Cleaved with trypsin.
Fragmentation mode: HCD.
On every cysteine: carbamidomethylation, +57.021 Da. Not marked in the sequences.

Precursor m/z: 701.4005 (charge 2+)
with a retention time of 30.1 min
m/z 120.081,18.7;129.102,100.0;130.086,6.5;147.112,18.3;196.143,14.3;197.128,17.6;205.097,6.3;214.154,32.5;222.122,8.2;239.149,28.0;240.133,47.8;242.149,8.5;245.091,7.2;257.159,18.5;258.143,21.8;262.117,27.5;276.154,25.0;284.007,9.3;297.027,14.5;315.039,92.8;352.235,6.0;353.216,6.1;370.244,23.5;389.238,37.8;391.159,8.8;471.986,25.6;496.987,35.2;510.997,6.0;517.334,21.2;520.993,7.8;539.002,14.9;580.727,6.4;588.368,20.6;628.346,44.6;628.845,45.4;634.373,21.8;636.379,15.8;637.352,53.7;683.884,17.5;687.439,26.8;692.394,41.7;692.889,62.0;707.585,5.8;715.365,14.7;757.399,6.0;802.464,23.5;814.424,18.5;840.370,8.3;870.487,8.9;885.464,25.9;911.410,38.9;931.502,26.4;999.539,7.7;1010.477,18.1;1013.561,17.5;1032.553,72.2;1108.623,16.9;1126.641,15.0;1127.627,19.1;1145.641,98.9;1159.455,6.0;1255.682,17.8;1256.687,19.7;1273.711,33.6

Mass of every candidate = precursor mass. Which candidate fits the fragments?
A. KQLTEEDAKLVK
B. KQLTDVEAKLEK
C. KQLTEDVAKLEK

Best fit: C
b and y ions matched in the spectrum: 11 for A, 18 for B and 21 for C.

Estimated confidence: 99%
Peak labels:
* 129.102 = y1-H2O
* 130.086 = y1-NH3
* 147.112 = y1
* 214.154 = internal QL-CO
* 239.149 = b2-H2O
* 240.133 = b2-NH3
* 242.149 = internal QL
* 257.159 = b2
* 258.143 = y2-H2O
* 276.154 = y2
* 352.235 = b3-H2O
* 353.216 = b3-NH3
* 370.244 = b3
* 389.238 = y3
* 517.334 = y4
* 588.368 = y5
* 628.346 = b11^2
* 628.845 = y11-NH3^2
* 637.352 = y11^2
* 687.439 = y6
* 692.394 = prec-H2O^2
* 692.889 = prec-NH3^2
* 715.365 = b6
* 802.464 = y7
* 814.424 = b7
* 885.464 = b8
* 931.502 = y8
* 1013.561 = b9
* 1032.553 = y9
* 1108.623 = b10-H2O
* 1126.641 = b10
* 1127.627 = y10-H2O
* 1145.641 = y10
* 1255.682 = b11
* 1256.687 = b11 13C
* 1273.711 = y11